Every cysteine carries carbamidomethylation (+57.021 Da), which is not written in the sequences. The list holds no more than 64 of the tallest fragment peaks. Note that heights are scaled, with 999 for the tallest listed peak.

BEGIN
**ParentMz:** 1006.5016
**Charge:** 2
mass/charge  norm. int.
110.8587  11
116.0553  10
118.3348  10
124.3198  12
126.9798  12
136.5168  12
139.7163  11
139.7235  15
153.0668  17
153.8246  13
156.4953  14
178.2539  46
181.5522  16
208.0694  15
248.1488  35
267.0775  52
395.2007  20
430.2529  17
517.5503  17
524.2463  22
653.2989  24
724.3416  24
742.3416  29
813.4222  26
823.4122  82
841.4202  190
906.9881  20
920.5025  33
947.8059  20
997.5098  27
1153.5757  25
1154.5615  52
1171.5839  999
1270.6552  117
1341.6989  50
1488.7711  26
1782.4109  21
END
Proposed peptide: EK(+8)EEFAVPENSSVQQFK(+8) - 0.90
PTMs: a heavy SILAC label on K2 and a heavy SILAC label on K17
Chemical formula: C76[13C]12H134N18[15N]4O31
Calculated mass: 2010.9869 Da
Precursor mass error: +0.9 ppm
Intensity explained: 82%
Backbone bonds with an ion: 6 of 16
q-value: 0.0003
Fragment ions: 248.1488: b2-H2O; 395.2007: b3; 430.2529: y3; 524.2463: b4; 653.2989: b5-H2O; 724.3416: b6-H2O; 742.3416: b6; 813.4222: y7-H2O; 823.4122: b7-H2O; 841.4202: b7; 997.5098: precursor-H2O++; 1153.5757: y10-H2O; 1154.5615: y10-NH3; 1171.5839: y10; 1270.6552: y11; 1341.6989: y12; 1488.7711: y13

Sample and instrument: Organism(s): Homo sapiens. Recorded for this sample: strain: Jurkat T cells with heavy-labelled Raji B cells; material: PD-1-OST affinity-purified complexes from cell lysate; extract: Strep-Tactin affinity purification. The proteins were cleaved with trypsin. Data were collected on Orbitrap Fusion Lumos. Note that fragments of known charge are reported as if singly charged.